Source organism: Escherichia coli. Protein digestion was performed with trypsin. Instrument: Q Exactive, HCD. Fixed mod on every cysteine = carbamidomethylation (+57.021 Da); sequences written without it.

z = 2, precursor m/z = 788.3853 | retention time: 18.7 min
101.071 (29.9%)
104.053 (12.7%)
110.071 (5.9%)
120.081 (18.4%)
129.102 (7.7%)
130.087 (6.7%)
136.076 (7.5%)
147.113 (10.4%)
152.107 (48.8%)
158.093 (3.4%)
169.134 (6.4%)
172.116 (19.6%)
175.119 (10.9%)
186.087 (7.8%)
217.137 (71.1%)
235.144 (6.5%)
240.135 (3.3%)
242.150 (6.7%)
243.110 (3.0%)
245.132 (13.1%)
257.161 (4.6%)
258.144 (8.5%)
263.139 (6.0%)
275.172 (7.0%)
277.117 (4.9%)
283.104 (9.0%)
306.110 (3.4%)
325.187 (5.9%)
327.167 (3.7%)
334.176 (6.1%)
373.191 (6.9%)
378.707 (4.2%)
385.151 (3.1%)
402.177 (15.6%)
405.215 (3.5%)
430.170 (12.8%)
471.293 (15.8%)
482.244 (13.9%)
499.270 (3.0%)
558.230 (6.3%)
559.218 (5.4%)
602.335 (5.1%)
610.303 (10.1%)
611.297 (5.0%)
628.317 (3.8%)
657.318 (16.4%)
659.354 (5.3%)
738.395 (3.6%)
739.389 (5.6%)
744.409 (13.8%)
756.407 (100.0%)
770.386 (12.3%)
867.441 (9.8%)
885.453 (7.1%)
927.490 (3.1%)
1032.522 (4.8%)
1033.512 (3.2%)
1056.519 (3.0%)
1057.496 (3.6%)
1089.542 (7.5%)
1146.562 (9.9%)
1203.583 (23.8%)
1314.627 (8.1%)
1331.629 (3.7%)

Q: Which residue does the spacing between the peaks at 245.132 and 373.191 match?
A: Spacing 128.059 -> glutamine (Q), residue mass 128.059.

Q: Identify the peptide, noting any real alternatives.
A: MIQGGGFEPGMK[Crotonyl]QK - fairly confident

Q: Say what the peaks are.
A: immonium Q at 101.071, immonium M at 104.053, immonium F at 120.081, y1-H2O at 129.102, y1-NH3 at 130.087, y1 at 147.113, QG-CO internal at 158.093, QG internal at 186.087, a2 at 217.137, IQ internal at 242.150, QGG internal at 243.110, b2 at 245.132, y2-H2O at 257.161, y2-NH3 at 258.144, y2 at 275.172, FE internal at 277.117, K[Crotonyl]Q internal at 325.187, b3 at 373.191, y3 at 471.293, PGMK[Crotonyl] internal at 482.244, y4 at 602.335, PGMK[Crotonyl]Q internal at 610.303, y12-H2O 2+ at 657.318, y5 at 659.354, y6 at 756.407, y7-H2O at 867.441, y7 at 885.453, y8 at 1032.522, y9 at 1089.542, y10 at 1146.562, y11 at 1203.583